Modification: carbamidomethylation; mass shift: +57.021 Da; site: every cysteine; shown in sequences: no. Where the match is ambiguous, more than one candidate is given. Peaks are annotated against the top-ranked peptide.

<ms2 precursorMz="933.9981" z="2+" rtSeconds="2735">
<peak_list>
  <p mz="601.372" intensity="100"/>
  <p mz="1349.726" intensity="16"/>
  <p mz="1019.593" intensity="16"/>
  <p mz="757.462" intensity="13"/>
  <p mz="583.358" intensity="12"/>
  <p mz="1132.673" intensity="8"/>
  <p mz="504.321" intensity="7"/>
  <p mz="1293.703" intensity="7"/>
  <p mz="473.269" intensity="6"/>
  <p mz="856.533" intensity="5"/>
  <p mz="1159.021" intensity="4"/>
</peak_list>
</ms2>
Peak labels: 504.321 -> y4; 601.372 -> y5 +P; 757.462 -> y7 +GV; 856.533 -> y8 +V; 1019.593 -> y9 +Y; 1132.673 -> y10 +I; 1349.726 -> y12 +GC
Sequence: ALFDAGCIYVGVPPLFK
Confidence in the match: fairly high
Modifications: only the fixed ones
Elemental formula: C90H135N19O22S
Theoretical neutral mass: 1865.9750 Da
Precursor mass error: +3.6 ppm
Intensity explained: 85%
Bonds covered: 7 of 16
Measured neutral mass: 1865.982 Da

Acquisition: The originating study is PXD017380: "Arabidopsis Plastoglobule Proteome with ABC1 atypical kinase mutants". Sample species: Arabidopsis thaliana. Sample conditions: strain: Col-0; time: 2.5 weeks growth; medium: soil, 16 hour photoperiod. Proteolytic enzyme: trypsin. These spectra were measured on Q Exactive.